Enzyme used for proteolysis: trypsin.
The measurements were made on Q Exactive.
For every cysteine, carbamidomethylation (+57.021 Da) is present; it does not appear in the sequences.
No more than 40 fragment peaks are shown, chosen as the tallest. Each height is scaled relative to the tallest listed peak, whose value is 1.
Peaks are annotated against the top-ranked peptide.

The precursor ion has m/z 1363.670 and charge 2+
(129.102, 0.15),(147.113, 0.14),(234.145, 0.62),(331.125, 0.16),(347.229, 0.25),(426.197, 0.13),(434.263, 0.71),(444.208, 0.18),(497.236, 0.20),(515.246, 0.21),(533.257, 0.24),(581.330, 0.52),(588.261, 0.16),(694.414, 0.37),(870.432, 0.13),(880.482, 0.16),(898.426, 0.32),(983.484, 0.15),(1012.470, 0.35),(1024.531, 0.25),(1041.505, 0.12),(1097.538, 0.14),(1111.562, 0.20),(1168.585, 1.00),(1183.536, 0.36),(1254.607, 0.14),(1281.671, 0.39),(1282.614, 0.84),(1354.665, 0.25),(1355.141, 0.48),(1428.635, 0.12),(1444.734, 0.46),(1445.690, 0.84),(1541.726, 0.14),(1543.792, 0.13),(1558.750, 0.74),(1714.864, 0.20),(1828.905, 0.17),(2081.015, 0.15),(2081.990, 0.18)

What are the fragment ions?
{"y1-18": 129.102, "y1": 147.113, "y2": 234.145, "b4-18": 331.125, "y3": 347.229, "y4": 434.263, "b5-18": 444.208, "b6-18": 515.246, "b6": 533.257, "y5": 581.330, "y6": 694.414, "a9": 870.432, "y8": 880.482, "b9": 898.426, "y19^2": 983.484, "b10": 1012.470, "y10": 1024.531, "y21^2": 1097.538, "y11": 1111.562, "y12": 1168.585, "b12": 1183.536, "a13": 1254.607, "y13": 1281.671, "b13": 1282.614, "prec-18^2": 1354.665, "b14-17": 1428.635, "y14": 1444.734, "b15-17": 1541.726, "y15": 1543.792, "b15": 1558.750, "y17": 1714.864, "y18": 1828.905}

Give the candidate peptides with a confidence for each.
SSSSLAIDHNGNVYIGSGSGELFSISK
Confidence in the match: very high, 99%
Other contenders: none found

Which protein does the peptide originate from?
Pyrrolo-quinoline quinone repeat domain-containing protein (BKP66_06095, A0AAP7TBB0), residues 308 to 334; the same sequence is also encoded elsewhere (other genes: 1).

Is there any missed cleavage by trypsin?
Missed cleavages: none.

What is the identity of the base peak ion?
For m/z 1168.585, the assignment is y12: the last 12 residues (GSGSGELFSISK), charge 1+.